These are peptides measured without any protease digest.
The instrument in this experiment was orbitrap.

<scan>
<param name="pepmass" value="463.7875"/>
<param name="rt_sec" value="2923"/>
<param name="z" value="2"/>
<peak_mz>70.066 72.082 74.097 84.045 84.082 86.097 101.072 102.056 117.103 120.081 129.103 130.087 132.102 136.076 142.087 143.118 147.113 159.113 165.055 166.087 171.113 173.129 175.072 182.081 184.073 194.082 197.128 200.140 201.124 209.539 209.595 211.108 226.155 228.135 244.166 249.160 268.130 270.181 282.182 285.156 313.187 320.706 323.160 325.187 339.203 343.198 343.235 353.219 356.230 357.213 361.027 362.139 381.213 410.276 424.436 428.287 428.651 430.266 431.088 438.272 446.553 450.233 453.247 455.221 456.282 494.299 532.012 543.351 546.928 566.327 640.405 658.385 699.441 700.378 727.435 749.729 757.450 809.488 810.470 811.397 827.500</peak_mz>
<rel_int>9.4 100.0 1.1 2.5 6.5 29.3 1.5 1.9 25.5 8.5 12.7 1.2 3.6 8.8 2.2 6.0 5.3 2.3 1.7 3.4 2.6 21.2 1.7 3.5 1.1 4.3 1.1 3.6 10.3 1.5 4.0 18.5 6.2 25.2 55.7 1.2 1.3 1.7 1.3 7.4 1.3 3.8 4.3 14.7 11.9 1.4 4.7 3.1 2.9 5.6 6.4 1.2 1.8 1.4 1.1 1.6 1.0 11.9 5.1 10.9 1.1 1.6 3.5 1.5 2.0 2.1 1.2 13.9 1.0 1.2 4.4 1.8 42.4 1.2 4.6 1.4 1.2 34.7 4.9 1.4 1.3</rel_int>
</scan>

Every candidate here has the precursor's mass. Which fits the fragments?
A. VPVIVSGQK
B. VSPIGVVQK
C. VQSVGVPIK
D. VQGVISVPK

Chosen: D (VQGVISVPK).

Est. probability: 99%
Identified fragments:
  147.113 y1
  244.166 y2
  343.235 y3
  430.266 y4
  543.351 y5
  699.441 y7
  827.500 y8
  228.135 b2
  285.156 b3
  129.103 y1-H2O
  130.087 y1-NH3
  226.155 y2-H2O
  809.488 y8-H2O
  810.470 y8-NH3
  211.108 b2-NH3
  268.130 b3-NH3
  566.327 b6-H2O
  200.140 a2
  173.129 internal IS-CO
  197.128 internal VP
  201.124 internal IS
  270.181 internal GVI
  357.213 internal GVIS
  70.066 immonium P
  72.082 immonium V
  84.045 immonium Q-NH3
  84.082 immonium K-NH3
  86.097 immonium L/I
  101.072 immonium Q